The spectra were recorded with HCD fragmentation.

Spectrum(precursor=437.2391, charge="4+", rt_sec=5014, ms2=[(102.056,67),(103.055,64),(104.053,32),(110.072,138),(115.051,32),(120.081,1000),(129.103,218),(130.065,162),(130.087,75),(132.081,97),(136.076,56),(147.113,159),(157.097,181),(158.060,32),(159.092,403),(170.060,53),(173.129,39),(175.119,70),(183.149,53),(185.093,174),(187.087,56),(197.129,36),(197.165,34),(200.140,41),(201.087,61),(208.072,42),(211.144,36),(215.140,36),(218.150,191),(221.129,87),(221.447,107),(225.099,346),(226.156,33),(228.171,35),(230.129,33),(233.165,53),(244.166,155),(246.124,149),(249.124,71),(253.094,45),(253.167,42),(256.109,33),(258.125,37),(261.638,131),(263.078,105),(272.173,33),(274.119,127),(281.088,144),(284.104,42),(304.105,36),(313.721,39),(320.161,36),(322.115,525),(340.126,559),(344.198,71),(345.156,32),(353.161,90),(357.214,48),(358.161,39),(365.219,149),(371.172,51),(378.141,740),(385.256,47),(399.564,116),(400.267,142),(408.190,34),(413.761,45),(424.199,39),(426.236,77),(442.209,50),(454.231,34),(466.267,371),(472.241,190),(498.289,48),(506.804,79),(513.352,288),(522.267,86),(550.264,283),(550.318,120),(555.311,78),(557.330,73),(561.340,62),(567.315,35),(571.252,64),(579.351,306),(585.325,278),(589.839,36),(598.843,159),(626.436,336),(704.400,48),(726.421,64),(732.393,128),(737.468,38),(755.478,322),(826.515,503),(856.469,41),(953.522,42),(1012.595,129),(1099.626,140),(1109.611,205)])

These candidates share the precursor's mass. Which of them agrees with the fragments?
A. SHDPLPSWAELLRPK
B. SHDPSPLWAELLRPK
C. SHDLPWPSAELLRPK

(A)
Compare the matched b and y ions: 18 for A, 13 for B and 14 for C.

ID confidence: secure, 99%
Explained peaks: {"147.113": "y1", "244.166": "y2", "400.267": "y3", "513.352": "y4", "626.436": "y5", "313.721": "y5++", "755.478": "y6", "826.515": "y7", "413.761": "y7++", "1012.595": "y8", "506.804": "y8++", "1099.626": "y9", "550.318": "y9++", "598.843": "y10++", "399.564": "y10+++", "225.099": "b2", "340.126": "b3", "550.264": "b5", "129.103": "y1-H2O", "130.087": "y1-NH3", "226.156": "y2-H2O", "737.468": "y6-H2O", "498.289": "y8-NH3++", "589.839": "y10-H2O++", "322.115": "b3-H2O", "522.267": "a5", "345.156": "int. SWA", "353.161": "int. PSW-H2O", "371.172": "int. PSW", "442.209": "int. PSWA", "571.252": "int. PSWAE", "102.056": "imm. E", "110.072": "imm. H", "159.092": "imm. W"}